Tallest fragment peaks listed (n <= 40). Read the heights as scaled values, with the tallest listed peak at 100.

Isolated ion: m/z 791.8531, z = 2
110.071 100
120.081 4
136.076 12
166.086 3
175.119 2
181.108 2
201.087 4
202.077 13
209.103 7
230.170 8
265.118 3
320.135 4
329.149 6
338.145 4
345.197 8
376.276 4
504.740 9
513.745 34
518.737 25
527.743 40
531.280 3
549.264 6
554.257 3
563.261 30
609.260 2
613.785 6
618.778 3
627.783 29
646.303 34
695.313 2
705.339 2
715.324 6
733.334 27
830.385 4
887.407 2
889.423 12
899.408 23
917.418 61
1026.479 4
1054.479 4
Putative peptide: (tmt)-DWDSPSHAEYF (confidence 0.99)
PTMs: a TMT 6/10/11-plex tag on the N-terminus
Error: -1.4 ppm
Intensity explained: 85%
From protein: M20/M25/M40 family metallo-hydrolase (EU348_16010, A0A411DQG1)
Precursor neutral mass: 1581.692 Da
Termini: one end was not made by the enzyme
Residues whose order the peaks leave open: none
Ion assignments: 110.071 = imm H, 120.081 = imm F, 136.076 = imm Y, 166.086 = y1, 181.108 = HA-CO internal, 201.087 = AE internal, 209.103 = HA internal, 230.170 = whole tag, 320.135 = HAE-H2O internal, 329.149 = y2, 338.145 = HAE internal, 345.197 = b1, 518.737 = b7-H2O++, 527.743 = b7++, 531.280 = b2, 554.257 = b8-H2O++, 563.261 = b8++, 618.778 = b9-H2O++, 627.783 = b9++, 646.303 = b3, 705.339 = a4, 715.324 = b4-H2O, 733.334 = b4, 830.385 = b5, 889.423 = a6, 899.408 = b6-H2O, 917.418 = b6, 1026.479 = a7, 1054.479 = b7

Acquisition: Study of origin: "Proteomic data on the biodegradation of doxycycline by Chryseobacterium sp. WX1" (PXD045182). The origin of the sample is Chryseobacterium sp. P567. Recorded for this sample: strain: WX1; material: cells; time: 24 h; medium: doxycycline degradation medium. Digestion of the proteins employed trypsin. Setup: Orbitrap Exploris 480, HCD.